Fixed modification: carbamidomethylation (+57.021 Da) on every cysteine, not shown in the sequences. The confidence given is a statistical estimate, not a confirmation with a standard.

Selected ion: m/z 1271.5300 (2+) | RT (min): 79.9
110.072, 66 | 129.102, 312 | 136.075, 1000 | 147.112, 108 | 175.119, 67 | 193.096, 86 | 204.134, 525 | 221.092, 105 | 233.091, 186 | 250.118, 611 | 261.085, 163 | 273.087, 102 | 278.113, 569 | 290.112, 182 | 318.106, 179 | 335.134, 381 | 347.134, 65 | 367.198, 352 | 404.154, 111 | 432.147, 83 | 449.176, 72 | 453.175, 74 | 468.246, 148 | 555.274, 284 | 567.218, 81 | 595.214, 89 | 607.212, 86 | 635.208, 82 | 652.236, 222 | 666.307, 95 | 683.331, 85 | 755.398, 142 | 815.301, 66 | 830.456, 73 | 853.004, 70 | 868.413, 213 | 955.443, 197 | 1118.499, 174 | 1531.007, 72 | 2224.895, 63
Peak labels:
147.112 → y1 +K
204.134 → y2 +G
367.198 → y3 +Y
468.246 → y4 +T
555.274 → y5 +S
683.331 → y6 +Q
868.413 → y8 +GQ
955.443 → y9 +S
1118.499 → y10 +Y
278.113 → b2 +NY
335.134 → b3 +G
449.176 → b4 +N
129.102 → y1-H2O
666.307 → y6-NH3
261.085 → b2-NH3
318.106 → b3-NH3
432.147 → b4-NH3
595.214 → b5-NH3
652.236 → b6-NH3
815.301 → b7-NH3
250.118 → a2
193.096 → internal YG-CO
221.092 → internal YG
136.075 → imm. Y
Putative peptide: NYGNYGYGQGYADYSGQQSTYGK selected as M+1
Assignment confidence: 50%
Alternatives: NYGNYGYGQ(deam)GYADYSGQQSTYGK (40%)
Protein: Heterogeneous nuclear ribonucleoprotein D-like (HNRNPDL, O14979)
Species: Homo sapiens
Neutral mass: 2541.045 Da (M+1 peak)

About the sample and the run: Taxon: Homo sapiens. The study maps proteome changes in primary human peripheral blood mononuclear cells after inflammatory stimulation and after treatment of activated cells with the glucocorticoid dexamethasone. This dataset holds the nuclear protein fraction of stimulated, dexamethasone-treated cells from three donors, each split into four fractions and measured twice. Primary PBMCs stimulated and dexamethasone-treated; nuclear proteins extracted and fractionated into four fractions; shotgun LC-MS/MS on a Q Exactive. Conditions of this sample: material: peripheral blood mononuclear cells; treatment: inflammatory stimulation plus dexamethasone; extract: nuclear proteins; method: Q Exactive LC-MS/MS. Dissociation method: HCD.